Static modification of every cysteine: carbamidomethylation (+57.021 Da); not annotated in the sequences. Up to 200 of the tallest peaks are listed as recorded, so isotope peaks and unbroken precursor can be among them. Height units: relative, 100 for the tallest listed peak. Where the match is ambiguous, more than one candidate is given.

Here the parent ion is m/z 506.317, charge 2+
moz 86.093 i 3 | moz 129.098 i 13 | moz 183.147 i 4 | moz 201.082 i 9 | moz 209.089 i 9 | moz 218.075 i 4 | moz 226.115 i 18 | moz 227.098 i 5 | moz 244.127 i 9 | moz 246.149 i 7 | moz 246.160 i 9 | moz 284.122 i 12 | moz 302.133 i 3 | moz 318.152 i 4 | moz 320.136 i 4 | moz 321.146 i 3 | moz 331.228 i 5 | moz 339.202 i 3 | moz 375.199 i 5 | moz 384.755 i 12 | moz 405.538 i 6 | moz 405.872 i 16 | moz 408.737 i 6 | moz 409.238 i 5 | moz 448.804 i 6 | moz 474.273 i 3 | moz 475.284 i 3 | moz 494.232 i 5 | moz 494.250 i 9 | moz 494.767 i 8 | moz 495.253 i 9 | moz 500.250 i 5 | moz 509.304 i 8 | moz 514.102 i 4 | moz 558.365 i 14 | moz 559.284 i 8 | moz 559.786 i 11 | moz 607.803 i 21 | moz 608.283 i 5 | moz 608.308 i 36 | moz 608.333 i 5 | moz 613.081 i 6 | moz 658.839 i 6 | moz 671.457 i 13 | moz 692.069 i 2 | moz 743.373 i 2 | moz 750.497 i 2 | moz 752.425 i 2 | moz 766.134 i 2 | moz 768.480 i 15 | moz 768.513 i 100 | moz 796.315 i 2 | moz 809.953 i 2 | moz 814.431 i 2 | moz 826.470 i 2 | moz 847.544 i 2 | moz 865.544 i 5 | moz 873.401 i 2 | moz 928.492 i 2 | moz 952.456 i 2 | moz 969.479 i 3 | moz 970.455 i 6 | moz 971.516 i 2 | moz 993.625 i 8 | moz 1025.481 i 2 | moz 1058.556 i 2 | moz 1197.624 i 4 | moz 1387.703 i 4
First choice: DKPLGAVALK (confident)
Mods: none
Explained intensity: 33%
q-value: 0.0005
From protein: Maltose/maltodextrin-binding periplasmic protein (malE, P0AEY0)
Protein's organism: Escherichia coli
Order not fixed by the main ion series: G5-V7, L9-K10
Interpreted peaks: 226.115 (b2-H2O) | 244.127 (b2) | 331.228 (y3) | 384.755 (y8++) | 448.804 (y9++) | 558.365 (y6) | 671.457 (y7) | 752.425 (b8) | 768.513 (y8)

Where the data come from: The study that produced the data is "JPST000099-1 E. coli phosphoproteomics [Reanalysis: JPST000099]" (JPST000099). Sample from Escherichia coli. The sample: extract: phosphopeptide enrichment. The digestion used trypsin. Data acquired on TripleTOF 5600.